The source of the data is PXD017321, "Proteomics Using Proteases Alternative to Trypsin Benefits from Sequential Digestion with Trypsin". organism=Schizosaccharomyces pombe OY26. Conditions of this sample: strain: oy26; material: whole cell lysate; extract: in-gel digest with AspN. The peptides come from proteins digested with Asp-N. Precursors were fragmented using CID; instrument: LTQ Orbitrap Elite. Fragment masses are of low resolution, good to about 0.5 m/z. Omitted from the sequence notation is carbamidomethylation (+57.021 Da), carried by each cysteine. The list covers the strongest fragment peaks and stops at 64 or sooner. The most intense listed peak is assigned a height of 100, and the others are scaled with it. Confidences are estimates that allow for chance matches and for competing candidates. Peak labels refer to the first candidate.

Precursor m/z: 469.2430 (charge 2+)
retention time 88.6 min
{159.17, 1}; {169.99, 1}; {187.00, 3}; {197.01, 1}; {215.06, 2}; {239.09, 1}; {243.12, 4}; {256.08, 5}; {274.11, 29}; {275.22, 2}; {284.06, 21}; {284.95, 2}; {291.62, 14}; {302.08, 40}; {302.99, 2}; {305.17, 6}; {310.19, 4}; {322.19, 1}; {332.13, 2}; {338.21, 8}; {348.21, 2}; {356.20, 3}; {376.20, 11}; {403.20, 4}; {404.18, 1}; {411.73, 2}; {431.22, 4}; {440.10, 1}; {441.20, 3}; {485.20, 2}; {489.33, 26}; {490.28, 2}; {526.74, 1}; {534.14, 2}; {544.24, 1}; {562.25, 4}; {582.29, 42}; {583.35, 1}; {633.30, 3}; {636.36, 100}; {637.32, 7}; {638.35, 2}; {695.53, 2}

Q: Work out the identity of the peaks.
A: 274.11 a2 | 284.06 b2-H2O | 302.08 b2 | 305.17 y3 | 376.20 y4 | 431.22 b3-H2O | 489.33 y5 | 490.28 y5 isotope | 562.25 b4 | 633.30 b5 | 636.36 y6 | 637.32 y6 isotope

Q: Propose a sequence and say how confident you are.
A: {"DWFLASAK": 0.99}